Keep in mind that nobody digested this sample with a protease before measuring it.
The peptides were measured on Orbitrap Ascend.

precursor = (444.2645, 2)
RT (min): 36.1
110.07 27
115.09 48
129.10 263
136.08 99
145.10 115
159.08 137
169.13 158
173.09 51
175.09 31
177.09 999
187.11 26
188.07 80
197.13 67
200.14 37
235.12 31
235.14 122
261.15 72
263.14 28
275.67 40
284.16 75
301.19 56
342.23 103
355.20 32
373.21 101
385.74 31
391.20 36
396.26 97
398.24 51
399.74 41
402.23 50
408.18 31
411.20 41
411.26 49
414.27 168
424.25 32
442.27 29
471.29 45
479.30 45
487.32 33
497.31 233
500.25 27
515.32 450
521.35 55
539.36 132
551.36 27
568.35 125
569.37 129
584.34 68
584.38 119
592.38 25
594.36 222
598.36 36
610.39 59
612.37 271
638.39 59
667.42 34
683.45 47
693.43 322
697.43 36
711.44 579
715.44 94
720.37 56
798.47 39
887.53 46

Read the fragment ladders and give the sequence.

The neutral mass calculated from the precursor m/z 444.2645 and charge 2+ is 886.514 Da.

Beginning at water plus a proton (19.018), read the y ions from the C-terminus:
y2 177.09: +158.07 = tentatively A + S, or G + T, order unknown
y4 373.21: +196.12 = tentatively P + V, order unknown
y? 715.44: +342.23 = a gap of unknown composition
Remainder from the last y ion to MH+: 172.08 = tentatively A + T, order unknown

b ions read from the N-terminal end; the starting point is a proton (1.007):
b2 173.09: +172.08 = tentatively A + T, order unknown
b3 301.19: +128.10 = K
b4 414.27: +113.08 = L/I
b5 515.32: +101.05 = T
b6 612.37: +97.05 = P
b7 711.44: +99.07 = V
b8 798.47: +87.03 = S
Between the last b ion and the whole peptide (MH+ - H2O): 71.04 = A

So far the sequence reads <172.08>KLTPVSA, with masses in place of the unread parts. L is written for L/I.

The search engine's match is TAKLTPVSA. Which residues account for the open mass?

172.08: TA, 172.085 by calculation
Total: 886.512 Da calculated, 886.514 Da from the precursor.

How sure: 0.99
Labelled peaks:
a2	145.10
y2-H2O	159.08
PV-CO internal	169.13
b2	173.09
y2	177.09
VS internal	187.11
PV internal	197.13
AK internal	200.14
b3-NH3	284.16
b3	301.19
y4-H2O	355.20
y4	373.21
b4-H2O	396.26
b8++	399.74
LTPV internal	411.26
b4	414.27
a5	487.32
b5-H2O	497.31
b5	515.32
a6	584.38
b6-H2O	594.36
b6	612.37
a7	683.45
b7-H2O	693.43
y7-H2O	697.43
b7	711.44
y7	715.44
b8	798.47